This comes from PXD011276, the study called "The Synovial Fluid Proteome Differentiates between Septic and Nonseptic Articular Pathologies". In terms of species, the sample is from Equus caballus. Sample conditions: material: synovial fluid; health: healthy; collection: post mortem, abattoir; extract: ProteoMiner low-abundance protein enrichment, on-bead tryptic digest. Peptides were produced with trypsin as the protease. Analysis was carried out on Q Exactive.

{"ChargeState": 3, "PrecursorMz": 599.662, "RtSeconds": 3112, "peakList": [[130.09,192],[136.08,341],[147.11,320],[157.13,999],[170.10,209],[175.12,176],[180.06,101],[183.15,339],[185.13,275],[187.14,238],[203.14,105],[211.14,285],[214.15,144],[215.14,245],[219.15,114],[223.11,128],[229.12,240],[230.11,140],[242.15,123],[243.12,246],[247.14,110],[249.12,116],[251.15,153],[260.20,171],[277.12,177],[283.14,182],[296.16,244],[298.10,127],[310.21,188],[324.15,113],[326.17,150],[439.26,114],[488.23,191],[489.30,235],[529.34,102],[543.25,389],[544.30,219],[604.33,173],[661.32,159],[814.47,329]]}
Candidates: {"ALQLLHC[+57.0215]FPLDTQLK": 0.90}
Chemical formula: C82H133N21O22S | Calculated monoisotopic mass: 1795.9655 Da | Share of listed intensity explained: 36% | Cleavages seen: 6 of 14 | Source protein: Ubiquitin-like modifier-activating enzyme 6 (UBA6, F6SA09) | Location: 715-729 | Organism: Equus caballus | Stretches of unproven order: A1-L2, Q3-F8, P9-L10, T12-Q13
Fragment assignments:
ion	m/z
y1	147.11
y2	260.20
y4	489.30
y5	604.33
y7	814.47
b2	185.13
y1-NH3	130.09
b3-NH3	296.16
a2	157.13
internal PLD	326.17